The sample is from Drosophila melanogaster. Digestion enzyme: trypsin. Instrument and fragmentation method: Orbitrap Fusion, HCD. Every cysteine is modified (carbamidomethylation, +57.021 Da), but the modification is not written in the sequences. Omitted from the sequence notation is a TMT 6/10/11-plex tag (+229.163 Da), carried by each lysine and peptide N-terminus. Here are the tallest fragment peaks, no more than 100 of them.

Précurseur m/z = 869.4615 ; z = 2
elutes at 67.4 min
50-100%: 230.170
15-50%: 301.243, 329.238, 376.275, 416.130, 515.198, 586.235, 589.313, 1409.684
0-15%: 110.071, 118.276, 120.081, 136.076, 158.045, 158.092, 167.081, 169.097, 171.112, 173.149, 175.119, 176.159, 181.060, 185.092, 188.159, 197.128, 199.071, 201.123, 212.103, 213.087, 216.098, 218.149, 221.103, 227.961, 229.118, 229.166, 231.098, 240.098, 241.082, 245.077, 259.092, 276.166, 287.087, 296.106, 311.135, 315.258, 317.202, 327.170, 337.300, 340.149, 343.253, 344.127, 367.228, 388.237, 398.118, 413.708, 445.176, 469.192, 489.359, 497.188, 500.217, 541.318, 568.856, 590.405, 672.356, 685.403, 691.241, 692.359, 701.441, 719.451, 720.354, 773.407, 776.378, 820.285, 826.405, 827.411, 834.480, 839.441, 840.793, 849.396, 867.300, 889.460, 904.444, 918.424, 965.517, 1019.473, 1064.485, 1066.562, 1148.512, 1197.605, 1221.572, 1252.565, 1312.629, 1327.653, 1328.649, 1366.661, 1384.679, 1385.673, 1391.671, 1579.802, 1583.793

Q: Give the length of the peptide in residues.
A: Peptide length = 11 residues.

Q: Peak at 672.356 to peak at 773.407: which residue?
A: The spacing of 101.051 matches threonine (T), whose residue mass is 101.048.

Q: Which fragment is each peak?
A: cleaved tag at 230.170, a1 at 301.243, b1 at 329.238, internal PDM at 344.127, y1 at 376.275, internal PDMT at 445.176, y2 at 489.359, b3 at 541.318, y3 at 590.405, b4 at 672.356, internal PDMTMD at 691.241, y4-H2O at 701.441, y4 at 719.451, b5 at 773.407, y5 at 834.480, b6 at 904.444, y6 at 965.517, b7 at 1019.473, y7 at 1066.562, b8 at 1148.512, y8 at 1197.605, y9 at 1312.629, y10-H2O at 1391.671, y10 at 1409.684

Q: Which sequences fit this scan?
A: VPDMTMDETLK
Match probability: 99%

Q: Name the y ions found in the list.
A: y1, y2, y3, y4, y5, y6, y7, y8, y9 and y10.

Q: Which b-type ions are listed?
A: b1, b3, b4, b5, b6, b7 and b8.

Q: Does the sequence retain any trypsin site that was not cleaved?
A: It has none.